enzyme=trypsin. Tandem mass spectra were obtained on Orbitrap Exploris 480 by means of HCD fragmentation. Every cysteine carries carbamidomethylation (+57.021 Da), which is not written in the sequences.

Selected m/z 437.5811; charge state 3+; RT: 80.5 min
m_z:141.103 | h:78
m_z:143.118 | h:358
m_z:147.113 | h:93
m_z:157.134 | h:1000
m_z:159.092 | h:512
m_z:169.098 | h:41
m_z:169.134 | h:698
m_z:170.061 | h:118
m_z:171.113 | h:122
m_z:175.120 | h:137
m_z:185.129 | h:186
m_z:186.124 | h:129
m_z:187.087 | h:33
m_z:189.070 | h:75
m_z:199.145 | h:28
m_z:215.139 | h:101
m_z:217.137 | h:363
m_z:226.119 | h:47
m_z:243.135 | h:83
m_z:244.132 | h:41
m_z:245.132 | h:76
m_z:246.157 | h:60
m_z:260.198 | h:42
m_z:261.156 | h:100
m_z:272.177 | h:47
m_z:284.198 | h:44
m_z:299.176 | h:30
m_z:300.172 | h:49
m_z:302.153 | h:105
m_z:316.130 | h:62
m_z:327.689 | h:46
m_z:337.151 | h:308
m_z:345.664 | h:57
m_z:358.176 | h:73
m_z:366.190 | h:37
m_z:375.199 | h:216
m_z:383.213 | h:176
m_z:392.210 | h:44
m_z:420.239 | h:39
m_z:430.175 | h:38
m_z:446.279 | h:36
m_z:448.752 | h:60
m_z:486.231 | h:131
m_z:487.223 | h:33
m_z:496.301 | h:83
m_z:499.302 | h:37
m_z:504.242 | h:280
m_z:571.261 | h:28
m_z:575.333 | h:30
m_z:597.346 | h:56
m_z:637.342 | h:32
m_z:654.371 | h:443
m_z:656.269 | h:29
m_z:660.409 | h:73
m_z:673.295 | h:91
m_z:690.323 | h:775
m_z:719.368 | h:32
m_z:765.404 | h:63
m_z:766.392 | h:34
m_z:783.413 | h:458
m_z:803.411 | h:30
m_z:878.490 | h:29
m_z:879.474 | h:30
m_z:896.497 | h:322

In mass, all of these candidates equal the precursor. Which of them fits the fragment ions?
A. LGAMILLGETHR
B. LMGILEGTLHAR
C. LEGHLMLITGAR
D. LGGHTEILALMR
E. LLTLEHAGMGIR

Pick B, LMGILEGTLHAR.

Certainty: 0.99
Peak identities:
175.12 y1+
246.16 y2+
383.21 y3+
496.30 y4+
597.35 y5+
299.18 y5++
654.37 y6+
327.69 y6++
783.41 y7+
392.21 y7++
896.50 y8+
448.75 y8++
245.13 b2+
302.15 b3+
366.19 y3-NH3+
637.34 y6-NH3+
765.40 y7-H2O+
766.39 y7-NH3+
878.49 y8-H2O+
879.47 y8-NH3+
217.14 a2+
284.20 internal GIL